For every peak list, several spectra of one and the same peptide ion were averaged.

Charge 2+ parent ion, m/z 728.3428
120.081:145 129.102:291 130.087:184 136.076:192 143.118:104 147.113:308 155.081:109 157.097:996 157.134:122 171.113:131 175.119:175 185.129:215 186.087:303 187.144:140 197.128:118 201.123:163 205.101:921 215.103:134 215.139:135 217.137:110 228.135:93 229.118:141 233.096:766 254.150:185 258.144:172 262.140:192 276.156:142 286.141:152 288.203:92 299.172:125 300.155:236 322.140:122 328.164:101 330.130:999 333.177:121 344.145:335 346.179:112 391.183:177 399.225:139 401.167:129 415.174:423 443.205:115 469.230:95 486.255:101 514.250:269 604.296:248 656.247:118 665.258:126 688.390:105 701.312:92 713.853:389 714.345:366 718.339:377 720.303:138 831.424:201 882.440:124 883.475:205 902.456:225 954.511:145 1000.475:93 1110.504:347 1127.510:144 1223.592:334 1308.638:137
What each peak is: 147.11 y1 +K; 276.16 y2 +E; 391.18 y3 +D; 604.30 y6 +GGV; 718.34 y7 +N; 831.42 y8 +I; 902.46 y9 +A; 1110.50 y10 +Y(no2); 1223.59 y11 +L; 233.10 b2 +TM; 346.18 b3 +L; 129.10 y1-H2O; 130.09 y1-NH3; 258.14 y2-H2O; 701.31 y7-NH3; 328.16 b3-H2O; 205.10 a2; 299.17 internal AIN; 344.15 internal VDE; 401.17 internal GVDE; 136.08 imm(Y)
Peptide candidates:
- TMLY(no2)AINGGVDEK (confidence 99%)
Modified residues: nitration on Y4
Calculated monoisotopic mass: 1454.6711 Da
Share of listed intensity explained: 40%
Residues the ladder does not order: T1-M2, G8-V10

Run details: The sample originates from Escherichia coli. Fragmentation technique: HCD.